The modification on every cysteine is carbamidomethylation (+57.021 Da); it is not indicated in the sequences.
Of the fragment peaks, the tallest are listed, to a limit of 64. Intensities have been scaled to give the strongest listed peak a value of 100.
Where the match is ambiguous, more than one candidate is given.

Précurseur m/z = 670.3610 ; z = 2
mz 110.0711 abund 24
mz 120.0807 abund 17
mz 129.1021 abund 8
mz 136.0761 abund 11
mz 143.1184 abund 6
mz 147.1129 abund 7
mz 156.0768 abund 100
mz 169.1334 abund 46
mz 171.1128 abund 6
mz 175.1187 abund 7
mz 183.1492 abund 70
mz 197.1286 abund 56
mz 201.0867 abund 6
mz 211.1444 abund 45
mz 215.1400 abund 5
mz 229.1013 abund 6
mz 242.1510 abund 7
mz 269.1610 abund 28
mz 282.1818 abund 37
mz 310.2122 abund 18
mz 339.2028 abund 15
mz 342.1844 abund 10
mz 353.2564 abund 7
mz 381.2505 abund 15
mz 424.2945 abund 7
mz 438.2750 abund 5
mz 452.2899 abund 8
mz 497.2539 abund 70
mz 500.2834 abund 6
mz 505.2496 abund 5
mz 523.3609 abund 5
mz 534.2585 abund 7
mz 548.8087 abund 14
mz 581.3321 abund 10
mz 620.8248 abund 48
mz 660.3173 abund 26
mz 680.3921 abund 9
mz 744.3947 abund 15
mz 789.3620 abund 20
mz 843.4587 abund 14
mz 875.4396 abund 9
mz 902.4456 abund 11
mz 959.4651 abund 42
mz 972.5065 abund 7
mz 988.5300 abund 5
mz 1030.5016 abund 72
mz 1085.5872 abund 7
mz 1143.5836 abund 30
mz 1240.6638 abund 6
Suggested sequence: VPLAGLEYPMLH, high
PTMs: none; Intensity explained: 86%; Bond coverage: 10 of 11; Measured neutral mass: 1338.707 Da
Ions assigned: y1 +H (156.0768) | y2 +L (269.1610) | y4 +PM (497.2539) | y5 +Y (660.3173) | y6 +E (789.3620) | y7 +L (902.4456) | y8 +G (959.4651) | y9 +A (1030.5016) | y10 +L (1143.5836) | y11 2+ +P (620.8248) | b2 +VP (197.1286) | b3 +L (310.2122) | b4 +A (381.2505) | b5 +G (438.2750) | b7 +LE (680.3921) | b8 +Y (843.4587) | a2 (169.1334) | a4 (353.2564) | int(GL-CO) (143.1184) | int(GL) (171.1128) | int(PL-CO) (183.1492) | int(PL) (211.1444) | int(PM) (229.1013) | int(LAG) (242.1510) | int(PLA) (282.1818) | int(PLAG) (339.2028) | int(PML) (342.1844) | int(PLAGL) (452.2899) | int(YPML) (505.2496) | int(PLAGLE) (581.3321) | immonium H (110.0711) | immonium Y (136.0761)

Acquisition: The specimen is from Homo sapiens. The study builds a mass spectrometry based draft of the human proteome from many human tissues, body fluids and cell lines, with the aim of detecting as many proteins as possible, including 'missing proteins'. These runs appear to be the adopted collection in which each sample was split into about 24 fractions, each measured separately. Ions fragmented via HCD.